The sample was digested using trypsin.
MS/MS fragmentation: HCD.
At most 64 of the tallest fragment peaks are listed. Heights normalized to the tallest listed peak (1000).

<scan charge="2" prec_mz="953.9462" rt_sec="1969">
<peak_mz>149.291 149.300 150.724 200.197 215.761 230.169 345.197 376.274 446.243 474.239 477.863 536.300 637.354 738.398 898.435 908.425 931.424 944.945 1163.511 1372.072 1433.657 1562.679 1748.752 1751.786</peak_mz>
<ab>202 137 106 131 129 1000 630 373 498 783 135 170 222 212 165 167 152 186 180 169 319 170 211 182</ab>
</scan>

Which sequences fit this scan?
(+229.16)-DEPSSYTC(+57.02)TTC(+57.02)K(+229.16)
Probability: 0.99

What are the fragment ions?
230.169 intact tag, 474.239 b(2), 345.197 b(1), 446.243 a(2), 376.274 y(1), 1433.657 y(10), 637.354 y(3), 738.398 y(4), 944.945 p-H2O 2+, 536.300 y(2), 1562.679 y(11), 908.425 b(6), 898.435 y(5)

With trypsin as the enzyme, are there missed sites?
None were missed.